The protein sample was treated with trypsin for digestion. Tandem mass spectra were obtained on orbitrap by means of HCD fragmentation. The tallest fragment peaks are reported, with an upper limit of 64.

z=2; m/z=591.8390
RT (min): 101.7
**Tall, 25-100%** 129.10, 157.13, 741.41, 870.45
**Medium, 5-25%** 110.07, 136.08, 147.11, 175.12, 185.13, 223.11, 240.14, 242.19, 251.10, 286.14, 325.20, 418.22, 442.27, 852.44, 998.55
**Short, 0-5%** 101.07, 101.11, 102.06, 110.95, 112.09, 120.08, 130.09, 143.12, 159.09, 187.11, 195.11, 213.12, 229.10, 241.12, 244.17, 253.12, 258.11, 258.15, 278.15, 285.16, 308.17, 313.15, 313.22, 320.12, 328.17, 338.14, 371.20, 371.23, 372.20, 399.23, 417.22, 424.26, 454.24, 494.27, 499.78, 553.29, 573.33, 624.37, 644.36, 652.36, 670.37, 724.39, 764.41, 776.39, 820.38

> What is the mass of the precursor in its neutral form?
Using (m/z − 1.00728) × 2, the mass is 1181.663 Da.

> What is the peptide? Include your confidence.
  ALKEPARPMVA	almost certain

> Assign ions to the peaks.
417.22: y4+ | 644.36: y6+ | 741.41: y7+ | 870.45: y8+ | 998.55: y9+ | 499.78: y9++ | 185.13: b2+ | 313.22: b3+ | 442.27: b4+ | 852.44: y8-H2O+ | 424.26: b4-H2O+ | 157.13: a2+ | 229.10: internal PM | 240.14: internal KE-H2O | 242.19: internal LK | 258.15: internal KE | 325.20: internal PAR | 328.17: internal PMV | 454.24: internal EPAR | 553.29: internal PARPM | 652.36: internal PARPMV | 101.11: imm. K | 102.06: imm. E | 112.09: imm. R-NH3

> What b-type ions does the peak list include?
b2, b3 and b4.